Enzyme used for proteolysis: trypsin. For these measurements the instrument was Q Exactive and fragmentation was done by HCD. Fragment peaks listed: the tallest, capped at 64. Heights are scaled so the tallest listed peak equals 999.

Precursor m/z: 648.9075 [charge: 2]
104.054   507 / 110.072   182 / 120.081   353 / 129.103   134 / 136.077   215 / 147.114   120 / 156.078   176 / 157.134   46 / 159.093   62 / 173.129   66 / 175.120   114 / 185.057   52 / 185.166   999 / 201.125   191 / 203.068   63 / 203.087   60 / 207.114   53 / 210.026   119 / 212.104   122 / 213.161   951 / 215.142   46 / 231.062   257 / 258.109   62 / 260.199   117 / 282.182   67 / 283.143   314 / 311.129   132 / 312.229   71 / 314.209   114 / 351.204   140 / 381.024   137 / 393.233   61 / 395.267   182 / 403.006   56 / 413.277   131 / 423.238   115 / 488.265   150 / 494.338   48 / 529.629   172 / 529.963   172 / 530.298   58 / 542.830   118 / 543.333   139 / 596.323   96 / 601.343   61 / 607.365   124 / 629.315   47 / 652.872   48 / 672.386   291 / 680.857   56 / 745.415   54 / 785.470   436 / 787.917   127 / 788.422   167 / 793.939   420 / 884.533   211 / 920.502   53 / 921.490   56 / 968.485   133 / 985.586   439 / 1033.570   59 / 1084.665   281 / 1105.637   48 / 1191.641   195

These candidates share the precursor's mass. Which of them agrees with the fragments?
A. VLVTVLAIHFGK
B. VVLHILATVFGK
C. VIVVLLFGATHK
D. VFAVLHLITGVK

(A)
For the b and y ions, the match counts are 14 for A, 4 for B, 6 for C and 1 for D.

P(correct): 99%
Marked peaks:
110.072	imm(H)
120.081	imm(F)
129.103	y(1)-H2O
147.114	y(1)
173.129	internal VT-CO
185.166	a(2)
201.125	internal VT
213.161	b(2)
312.229	b(3)
314.209	internal LVT
351.204	y(3)
393.233	y(7)(2+)
395.267	b(4)-H2O
413.277	b(4)
488.265	y(4)
494.338	b(5)-H2O
542.830	y(10)(2+)
543.333	y(10)(2+) M+1
601.343	y(5)
672.386	y(6)
785.470	y(7)
884.533	y(8)
985.586	y(9)
1084.665	y(10)